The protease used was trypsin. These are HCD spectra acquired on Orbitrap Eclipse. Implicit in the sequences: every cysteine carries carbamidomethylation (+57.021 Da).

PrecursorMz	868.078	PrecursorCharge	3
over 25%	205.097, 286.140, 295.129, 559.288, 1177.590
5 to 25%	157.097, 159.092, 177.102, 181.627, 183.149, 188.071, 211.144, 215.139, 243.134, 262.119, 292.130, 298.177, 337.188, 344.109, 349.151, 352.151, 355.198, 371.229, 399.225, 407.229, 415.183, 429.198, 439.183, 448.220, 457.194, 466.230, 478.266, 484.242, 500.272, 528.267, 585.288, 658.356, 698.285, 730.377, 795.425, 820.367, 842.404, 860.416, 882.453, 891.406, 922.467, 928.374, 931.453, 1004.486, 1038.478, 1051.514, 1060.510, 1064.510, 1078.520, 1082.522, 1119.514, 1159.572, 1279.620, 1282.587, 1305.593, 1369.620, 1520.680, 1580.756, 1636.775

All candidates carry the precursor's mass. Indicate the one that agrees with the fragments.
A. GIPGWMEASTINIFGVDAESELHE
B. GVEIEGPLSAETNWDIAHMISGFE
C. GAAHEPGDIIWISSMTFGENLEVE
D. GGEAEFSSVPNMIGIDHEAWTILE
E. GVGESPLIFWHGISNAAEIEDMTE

B = GVEIEGPLSAETNWDIAHMISGFE. Looking at matched b and y ions, we get 0 for A, 16 for B, 0 for C, 0 for D and 2 for E.

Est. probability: 99%
Peak labels: b(3) = 286.140 | y(2) = 295.129 | y(4) = 439.183 | b(2) = 157.097 | SGF internal = 292.130 | imm W = 159.092 | b(4) = 399.225 | PLS internal = 298.177 | b(5) = 528.267 | y(10) = 1119.514 | y(8) = 891.406 | b(13)-H2O = 1279.620 | b(6) = 585.288 | y(3) = 352.151 | y(11) = 1305.593 | y(9) = 1004.486 | a(5) = 500.272 | GPLS internal = 355.198 | y(7) = 820.367 | b(9) = 882.453 | EIEG internal = 429.198 | a(4) = 371.229 | b(8) = 795.425 | y(13) = 1520.680